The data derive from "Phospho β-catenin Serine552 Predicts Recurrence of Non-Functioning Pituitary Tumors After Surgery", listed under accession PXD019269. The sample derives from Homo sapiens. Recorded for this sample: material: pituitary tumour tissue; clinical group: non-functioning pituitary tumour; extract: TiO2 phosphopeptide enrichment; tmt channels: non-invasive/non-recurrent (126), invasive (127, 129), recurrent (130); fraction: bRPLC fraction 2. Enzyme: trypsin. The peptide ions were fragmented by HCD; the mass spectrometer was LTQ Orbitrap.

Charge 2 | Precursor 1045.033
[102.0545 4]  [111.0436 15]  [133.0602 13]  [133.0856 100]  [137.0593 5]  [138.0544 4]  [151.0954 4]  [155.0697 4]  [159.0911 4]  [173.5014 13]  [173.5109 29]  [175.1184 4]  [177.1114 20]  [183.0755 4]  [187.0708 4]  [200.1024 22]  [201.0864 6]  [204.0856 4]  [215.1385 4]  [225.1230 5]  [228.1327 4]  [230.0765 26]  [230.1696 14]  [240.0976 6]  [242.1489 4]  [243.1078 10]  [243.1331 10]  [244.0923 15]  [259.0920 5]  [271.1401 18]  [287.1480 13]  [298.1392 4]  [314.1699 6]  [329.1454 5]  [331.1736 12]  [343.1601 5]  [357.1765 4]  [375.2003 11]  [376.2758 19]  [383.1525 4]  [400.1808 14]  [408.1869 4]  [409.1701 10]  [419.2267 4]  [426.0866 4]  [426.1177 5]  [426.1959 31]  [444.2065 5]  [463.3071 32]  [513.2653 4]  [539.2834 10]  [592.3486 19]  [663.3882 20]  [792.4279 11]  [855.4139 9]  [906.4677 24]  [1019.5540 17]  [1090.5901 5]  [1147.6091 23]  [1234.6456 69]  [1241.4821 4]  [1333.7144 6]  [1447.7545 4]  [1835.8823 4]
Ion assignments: y1 376.2758, y2 463.3071, y3 592.3486, y4 663.3882, y5 792.4279, y6 906.4677, y7 1019.5540, y8 1090.5901, y9 1147.6091, y10 1234.6456, y11 1333.7144, y12 1447.7545, b2 200.1024, b3 271.1401, b4 400.1808, b5 513.2653, b8 855.4139, b2-NH3 183.0755, b4-NH3 383.1525, internal AE 201.0864, internal EL-CO 215.1385, internal EL-H2O 225.1230, internal LN 228.1327, internal GAL 242.1489, internal EL 243.1331, internal EN 244.0923, internal AEL 314.1699, internal QAE 329.1454, internal ENV 343.1601, internal LEN 357.1765, imm. E 102.0545, intact tag 230.1696
Top candidate: AQAELENVSGALNEAESK[+229.1629] [firm, 99%]
Modified residues: a TMT 6/10/11-plex tag on K18; Theoretical neutral mass: 2088.0538 Da; Cleavages seen: 16 of 17; Protein match: Myosin-14 (MYH14, Q7Z406); Location: 1302-1319; Taxon: Homo sapiens; Residues the ladder does not order: A1-Q2